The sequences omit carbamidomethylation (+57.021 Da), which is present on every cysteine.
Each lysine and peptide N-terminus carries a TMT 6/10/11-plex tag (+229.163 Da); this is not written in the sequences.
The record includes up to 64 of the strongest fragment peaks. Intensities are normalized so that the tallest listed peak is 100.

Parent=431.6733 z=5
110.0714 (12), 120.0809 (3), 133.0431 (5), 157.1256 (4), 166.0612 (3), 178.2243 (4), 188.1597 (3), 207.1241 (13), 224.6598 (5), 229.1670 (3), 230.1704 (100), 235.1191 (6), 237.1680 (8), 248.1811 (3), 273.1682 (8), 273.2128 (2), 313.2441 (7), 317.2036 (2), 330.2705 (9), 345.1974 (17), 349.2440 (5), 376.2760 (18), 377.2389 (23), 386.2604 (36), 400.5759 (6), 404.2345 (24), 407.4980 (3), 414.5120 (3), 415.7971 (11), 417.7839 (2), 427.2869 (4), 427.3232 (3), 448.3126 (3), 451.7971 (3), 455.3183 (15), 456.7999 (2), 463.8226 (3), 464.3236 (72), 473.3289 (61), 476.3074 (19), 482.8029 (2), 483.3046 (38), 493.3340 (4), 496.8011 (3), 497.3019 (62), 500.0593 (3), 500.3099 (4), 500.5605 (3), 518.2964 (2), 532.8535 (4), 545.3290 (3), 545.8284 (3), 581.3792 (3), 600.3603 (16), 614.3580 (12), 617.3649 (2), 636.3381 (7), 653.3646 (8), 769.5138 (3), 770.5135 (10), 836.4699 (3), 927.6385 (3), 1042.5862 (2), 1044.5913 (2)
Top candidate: FVCKPHPKPK
Match confidence: firm, 99%
Modified residues: only the fixed ones
Precursor error: -0.8 ppm
Share of listed intensity explained: 64%
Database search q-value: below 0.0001
Source protein: Antiviral innate immune response receptor RIG-I (Rigi, Q6Q899)
Position in protein: 843-852
Taxon: Mus musculus
Residues whose order the peaks leave open: none
What each peak is:
110.0714 (12) (immonium H), 120.0809 (3) (immonium F), 133.0431 (5) (immonium C(cam)), 157.1256 (4) (none), 166.0612 (3) (none), 178.2243 (4) (none), 188.1597 (3) (none), 207.1241 (13) (PH-CO internal), 224.6598 (5) (none), 229.1670 (3) (none), 230.1704 (100) (whole tag), 235.1191 (6) (PH internal), 237.1680 (8) (y2 2+), 248.1811 (3) (none), 273.1682 (8) (none), 273.2128 (2) (none), 313.2441 (7) (none), 317.2036 (2) (none), 330.2705 (9) (none), 345.1974 (17) (none), 349.2440 (5) (a1), 376.2760 (18) (y1), 377.2389 (23) (b1), 386.2604 (36) (none), 400.5759 (6) (none), 404.2345 (24) (none), 407.4980 (3) (none), 414.5120 (3) (none), 415.7971 (11) (y3 2+), 417.7839 (2) (none), 427.2869 (4) (none), 427.3232 (3) (none), 448.3126 (3) (a2), 451.7971 (3) (none), 455.3183 (15) (y2-H2O), 456.7999 (2) (none), 463.8226 (3) (none), 464.3236 (72) (y4 2+), 473.3289 (61) (y2), 476.3074 (19) (b2), 482.8029 (2) (none), 483.3046 (38) (none), 493.3340 (4) (none), 496.8011 (3) (none), 497.3019 (62) (b4 2+), 500.0593 (3) (none), 500.3099 (4) (none), 500.5605 (3) (none), 518.2964 (2) (CK internal), 532.8535 (4) (y5 2+), 545.3290 (3) (none), 545.8284 (3) (b5 2+), 581.3792 (3) (y6 2+), 600.3603 (16) (none), 614.3580 (12) (b6 2+), 617.3649 (2) (VCK internal), 636.3381 (7) (b3), 653.3646 (8) (none), 769.5138 (3) (none), 770.5135 (10) (none), 836.4699 (3) (none), 927.6385 (3) (y4), 1042.5862 (2) (none), 1044.5913 (2) (none)

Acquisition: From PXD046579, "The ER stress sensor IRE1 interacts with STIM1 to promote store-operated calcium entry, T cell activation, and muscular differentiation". Species: Mus musculus. Sample conditions: strain: mouse embryonic fibroblasts; material: cells; medium: 25 mM glucose medium; extract: Fe-NTA phosphopeptide enrichment; mixed genotypes: IRE1 knockout and IRE1 knockout with IRE1-HA re-expression. Enzyme used for proteolysis: trypsin. Acquired on Orbitrap Fusion Lumos with HCD.